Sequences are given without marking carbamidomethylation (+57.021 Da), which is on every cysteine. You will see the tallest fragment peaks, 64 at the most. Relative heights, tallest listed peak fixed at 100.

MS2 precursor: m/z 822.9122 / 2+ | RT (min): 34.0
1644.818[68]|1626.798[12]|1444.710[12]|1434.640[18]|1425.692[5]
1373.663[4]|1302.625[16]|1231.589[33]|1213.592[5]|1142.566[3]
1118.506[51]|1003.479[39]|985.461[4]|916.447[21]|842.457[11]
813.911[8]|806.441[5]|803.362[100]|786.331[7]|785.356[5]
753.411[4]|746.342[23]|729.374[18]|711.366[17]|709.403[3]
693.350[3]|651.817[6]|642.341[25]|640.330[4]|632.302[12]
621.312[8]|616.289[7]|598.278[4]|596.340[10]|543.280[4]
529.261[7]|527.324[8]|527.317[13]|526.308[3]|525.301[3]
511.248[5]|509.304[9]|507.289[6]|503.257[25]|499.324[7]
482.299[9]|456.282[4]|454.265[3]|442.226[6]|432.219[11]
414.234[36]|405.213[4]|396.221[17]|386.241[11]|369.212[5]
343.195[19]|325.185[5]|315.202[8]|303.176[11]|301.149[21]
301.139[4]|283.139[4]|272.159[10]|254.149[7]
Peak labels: 254.149 (b3-H2O+) | 272.159 (b3+) | 301.149 (int(SAAA)) | 303.176 (y2+) | 315.202 (a4+) | 325.185 (b4-H2O+) | 343.195 (b4+) | 386.241 (a5+) | 396.221 (b5-H2O+) | 414.234 (b5+) | 432.219 (y3+) | 499.324 (a6+) | 503.257 (y4+) | 509.304 (b6-H2O+) | 527.317 (b6+) | 632.302 (y5+) | 642.341 (b7+) | 651.817 (y12++) | 711.366 (b8-H2O+) | 729.374 (b8+) | 746.342 (y6+) | 785.356 (y7-H2O+) | 786.331 (y7-NH3+) | 803.362 (y7+) | 813.911 (precursor-H2O++) | 842.457 (b9+) | 916.447 (y8+) | 985.461 (y9-H2O+) | 1003.479 (y9+) | 1118.506 (y10+) | 1142.566 (b12+) | 1213.592 (b13+) | 1231.589 (y11+) | 1302.625 (y12+) | 1373.663 (y13+) | 1444.710 (y14+) | 1644.818 (precursor+)
Suggested sequence: LSAAALDSIGNEAEQR
How sure: 99%
Modifications: none
Precursor mass error: -1.0 ppm
Matched intensity: 81%
Cleavages seen: 13 of 15
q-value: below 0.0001
Protein: Bifunctional uridylyltransferase/uridylyl-removing enzyme (glnD, B8GWX0)
Protein positions: 23-38
Protein's organism: Caulobacter vibrioides
Measured neutral mass: 1643.810 Da

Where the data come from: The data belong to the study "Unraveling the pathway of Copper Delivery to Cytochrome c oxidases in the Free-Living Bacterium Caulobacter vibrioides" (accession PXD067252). Sample source (organism): Caulobacter vibrioides NA1000. Experimental condition: strain: NA1000; material: whole cells. The digesting enzyme was trypsin. MS/MS acquired on timsTOF Pro.